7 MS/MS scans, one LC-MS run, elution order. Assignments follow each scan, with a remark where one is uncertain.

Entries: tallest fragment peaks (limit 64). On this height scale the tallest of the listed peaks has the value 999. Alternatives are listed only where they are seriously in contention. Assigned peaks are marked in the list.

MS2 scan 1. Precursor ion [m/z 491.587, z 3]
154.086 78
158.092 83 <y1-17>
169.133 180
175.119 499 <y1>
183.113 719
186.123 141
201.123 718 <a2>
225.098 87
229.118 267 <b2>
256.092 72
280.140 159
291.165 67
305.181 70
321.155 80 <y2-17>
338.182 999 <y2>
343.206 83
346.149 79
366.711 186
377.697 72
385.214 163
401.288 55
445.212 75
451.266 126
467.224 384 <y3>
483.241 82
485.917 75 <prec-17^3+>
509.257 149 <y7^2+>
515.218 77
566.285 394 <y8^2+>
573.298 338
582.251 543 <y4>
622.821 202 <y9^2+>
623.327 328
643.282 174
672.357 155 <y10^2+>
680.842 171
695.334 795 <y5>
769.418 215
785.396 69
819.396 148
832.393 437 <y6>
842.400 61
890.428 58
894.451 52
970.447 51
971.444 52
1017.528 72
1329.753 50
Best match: EVLNK(cam)HIDEYR
P(correct): 0.70
Measured neutral mass: 1471.739 Da

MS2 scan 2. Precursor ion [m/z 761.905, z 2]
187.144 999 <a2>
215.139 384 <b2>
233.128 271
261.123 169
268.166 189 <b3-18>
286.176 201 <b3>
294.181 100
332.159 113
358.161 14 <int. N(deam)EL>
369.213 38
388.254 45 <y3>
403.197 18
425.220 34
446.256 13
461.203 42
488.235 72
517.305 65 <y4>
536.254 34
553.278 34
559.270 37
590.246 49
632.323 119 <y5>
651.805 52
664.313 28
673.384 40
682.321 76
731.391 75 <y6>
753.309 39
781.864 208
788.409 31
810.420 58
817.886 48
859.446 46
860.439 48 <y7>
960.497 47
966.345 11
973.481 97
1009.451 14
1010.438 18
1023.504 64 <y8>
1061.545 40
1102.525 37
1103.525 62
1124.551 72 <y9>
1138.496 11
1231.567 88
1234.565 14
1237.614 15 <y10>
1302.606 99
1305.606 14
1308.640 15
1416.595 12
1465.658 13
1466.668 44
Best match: ITALTYEVN(deam)ELQK
P(correct): 0.99
Bond coverage: 9 of 12; Taxon: Salmo salar; Measured neutral mass: 1521.795 Da; Order taken from the database: I1-T2, L11-K13

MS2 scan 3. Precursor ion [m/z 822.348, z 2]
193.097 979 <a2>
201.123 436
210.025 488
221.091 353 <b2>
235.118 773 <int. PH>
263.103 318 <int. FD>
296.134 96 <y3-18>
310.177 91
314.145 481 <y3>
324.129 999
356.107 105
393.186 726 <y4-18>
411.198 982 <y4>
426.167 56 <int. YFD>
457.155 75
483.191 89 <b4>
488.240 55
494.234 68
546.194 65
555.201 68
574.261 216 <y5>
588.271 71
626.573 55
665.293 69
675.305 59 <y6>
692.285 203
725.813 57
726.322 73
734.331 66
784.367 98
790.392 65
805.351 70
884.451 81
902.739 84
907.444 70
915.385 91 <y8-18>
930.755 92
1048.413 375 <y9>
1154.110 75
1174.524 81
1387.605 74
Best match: GYFDLDEETYPHGT
P(correct): 0.99
Bond coverage: 7 of 13; Taxon: Salmo salar; Measured neutral mass: 1642.681 Da; Order taken from the database: G1-Y2, F3-D4, D6-E8, H12-T14

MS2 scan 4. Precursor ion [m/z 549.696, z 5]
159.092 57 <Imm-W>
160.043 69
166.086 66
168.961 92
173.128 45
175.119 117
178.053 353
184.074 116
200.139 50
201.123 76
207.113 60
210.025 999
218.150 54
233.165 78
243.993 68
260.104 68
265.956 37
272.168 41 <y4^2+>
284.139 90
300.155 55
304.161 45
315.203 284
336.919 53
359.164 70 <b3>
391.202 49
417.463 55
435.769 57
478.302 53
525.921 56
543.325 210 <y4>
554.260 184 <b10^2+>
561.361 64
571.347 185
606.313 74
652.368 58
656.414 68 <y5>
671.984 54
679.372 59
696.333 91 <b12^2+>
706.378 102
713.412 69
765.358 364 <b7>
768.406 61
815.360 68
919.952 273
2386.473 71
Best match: SDRPPPDARDFHISVFHLLPWLK picked at isotope +1
P(correct): 0.90
Bond coverage: 6 of 22; Taxon: Salmo salar; Measured neutral mass: 2743.444 Da (M+1 peak); Order taken from the database: S1-R3, P4-D7, A8-D10, F11-H12, I13-L18, P20-K23

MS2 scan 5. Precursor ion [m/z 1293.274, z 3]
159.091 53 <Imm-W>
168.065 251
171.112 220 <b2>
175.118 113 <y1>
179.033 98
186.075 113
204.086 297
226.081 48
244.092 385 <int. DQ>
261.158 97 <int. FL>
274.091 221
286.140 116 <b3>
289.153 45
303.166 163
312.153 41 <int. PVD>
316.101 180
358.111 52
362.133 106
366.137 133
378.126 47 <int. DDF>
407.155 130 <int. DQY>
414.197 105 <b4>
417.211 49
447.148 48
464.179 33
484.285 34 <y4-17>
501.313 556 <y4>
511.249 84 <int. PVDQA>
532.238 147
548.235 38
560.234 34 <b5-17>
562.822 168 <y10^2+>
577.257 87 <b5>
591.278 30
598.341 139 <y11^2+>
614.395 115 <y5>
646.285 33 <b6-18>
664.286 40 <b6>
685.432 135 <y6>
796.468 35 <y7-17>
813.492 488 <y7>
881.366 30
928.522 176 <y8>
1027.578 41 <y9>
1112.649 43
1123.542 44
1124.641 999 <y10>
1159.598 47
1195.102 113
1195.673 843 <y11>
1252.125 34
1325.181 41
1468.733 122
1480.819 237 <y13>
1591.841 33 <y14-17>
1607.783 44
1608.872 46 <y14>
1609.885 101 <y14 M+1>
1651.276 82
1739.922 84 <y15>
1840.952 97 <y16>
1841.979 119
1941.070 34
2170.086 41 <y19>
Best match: GIDQYSYDGDDFLAFDDVTMQWVAPVDQALPTKR picked at isotope +1
P(correct): 0.55
Measured neutral mass: 3876.800 Da (M+1 peak)

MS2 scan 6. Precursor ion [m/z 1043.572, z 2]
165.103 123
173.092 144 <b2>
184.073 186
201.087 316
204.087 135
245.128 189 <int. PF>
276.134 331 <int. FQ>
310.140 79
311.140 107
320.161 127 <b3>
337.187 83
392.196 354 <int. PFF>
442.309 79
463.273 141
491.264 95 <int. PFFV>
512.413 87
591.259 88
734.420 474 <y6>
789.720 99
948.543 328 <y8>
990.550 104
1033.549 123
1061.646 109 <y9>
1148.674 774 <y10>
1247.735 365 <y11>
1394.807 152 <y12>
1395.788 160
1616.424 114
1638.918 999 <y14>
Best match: TAFQPFFVSLTLPYSVIR
P(correct): 0.99
Bond coverage: 9 of 17; Measured neutral mass: 2085.129 Da; Order taken from the database: T1-A2, P5-F6, T11-L12, P13-R18

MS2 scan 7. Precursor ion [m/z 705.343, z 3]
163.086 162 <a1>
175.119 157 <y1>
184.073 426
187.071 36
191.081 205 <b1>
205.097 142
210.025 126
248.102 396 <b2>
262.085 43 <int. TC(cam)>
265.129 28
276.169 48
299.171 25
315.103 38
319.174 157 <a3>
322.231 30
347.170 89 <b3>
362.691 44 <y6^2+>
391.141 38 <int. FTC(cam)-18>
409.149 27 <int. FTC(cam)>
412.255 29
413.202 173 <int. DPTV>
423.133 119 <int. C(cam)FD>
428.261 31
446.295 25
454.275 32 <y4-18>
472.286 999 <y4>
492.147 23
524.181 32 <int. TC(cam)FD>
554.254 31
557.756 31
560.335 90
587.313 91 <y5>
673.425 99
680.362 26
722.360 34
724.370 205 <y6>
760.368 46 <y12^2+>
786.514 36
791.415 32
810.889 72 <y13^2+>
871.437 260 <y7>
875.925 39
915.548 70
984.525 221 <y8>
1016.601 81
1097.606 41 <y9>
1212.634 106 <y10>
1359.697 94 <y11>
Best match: (carb)-FGVFTC(cam)FDILFHDPTVR
P(correct): 0.90
Bond coverage: 14 of 16; Taxon: Salmo salar; Measured neutral mass: 2113.007 Da; Order taken from the database: P14-V16

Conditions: Sample: Salmo salar. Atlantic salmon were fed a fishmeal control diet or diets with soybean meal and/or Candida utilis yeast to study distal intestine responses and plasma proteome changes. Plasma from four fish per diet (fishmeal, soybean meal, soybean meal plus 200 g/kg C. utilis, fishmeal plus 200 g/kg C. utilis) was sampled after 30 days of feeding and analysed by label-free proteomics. Recorded for this sample: material: blood plasma. Proteins were digested with trypsin. Acquisition instrument: Q Exactive.